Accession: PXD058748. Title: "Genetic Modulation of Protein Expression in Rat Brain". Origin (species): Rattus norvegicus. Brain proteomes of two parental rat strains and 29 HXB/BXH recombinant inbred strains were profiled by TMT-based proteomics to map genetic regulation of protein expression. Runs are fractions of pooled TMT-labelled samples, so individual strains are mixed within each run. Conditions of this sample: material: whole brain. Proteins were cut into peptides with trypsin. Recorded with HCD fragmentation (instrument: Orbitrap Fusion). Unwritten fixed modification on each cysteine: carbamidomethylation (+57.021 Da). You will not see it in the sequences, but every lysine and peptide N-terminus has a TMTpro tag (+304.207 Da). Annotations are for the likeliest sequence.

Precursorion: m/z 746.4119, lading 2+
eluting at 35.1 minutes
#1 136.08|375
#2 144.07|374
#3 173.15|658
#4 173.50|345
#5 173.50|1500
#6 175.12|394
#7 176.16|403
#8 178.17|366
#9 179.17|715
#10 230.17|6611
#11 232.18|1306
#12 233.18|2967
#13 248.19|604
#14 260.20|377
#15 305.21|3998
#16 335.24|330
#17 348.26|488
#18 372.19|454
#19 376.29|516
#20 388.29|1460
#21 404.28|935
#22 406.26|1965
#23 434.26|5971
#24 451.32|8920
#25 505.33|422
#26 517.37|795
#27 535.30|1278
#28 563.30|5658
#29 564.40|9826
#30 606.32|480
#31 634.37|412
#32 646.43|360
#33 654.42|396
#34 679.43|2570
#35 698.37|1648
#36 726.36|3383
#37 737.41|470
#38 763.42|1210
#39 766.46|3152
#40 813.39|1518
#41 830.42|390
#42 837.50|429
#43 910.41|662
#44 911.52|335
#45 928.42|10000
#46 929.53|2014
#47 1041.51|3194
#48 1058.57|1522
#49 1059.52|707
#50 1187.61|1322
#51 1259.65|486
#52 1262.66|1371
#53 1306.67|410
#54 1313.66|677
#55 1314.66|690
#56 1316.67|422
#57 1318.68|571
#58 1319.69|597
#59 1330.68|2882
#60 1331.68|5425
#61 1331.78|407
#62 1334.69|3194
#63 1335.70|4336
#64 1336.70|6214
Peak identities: 928.42 = b5; 564.40 = y2; 451.32 = y1; 434.26 = b1; 563.30 = b2; 305.21 = intact tag; 726.36 = b3; 1041.51 = b6; 766.46 = y4; 679.43 = y3; 929.53 = y5; 406.26 = a1; 698.37 = a3; 1058.57 = y6; 813.39 = b4; 535.30 = a2; 910.41 = b5-H2O; 737.41 = precursor-H2O++; 136.08 = imm Y; 911.52 = y5-H2O
Putative peptide: EEYSDLK (confidence 99%)
Formula: C54[13C]14H108N10[15N]4O22 | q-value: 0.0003 | From protein: Attractin (Atrn, Q99J86) | Species: Rattus norvegicus | Measured neutral mass: 1490.809 Da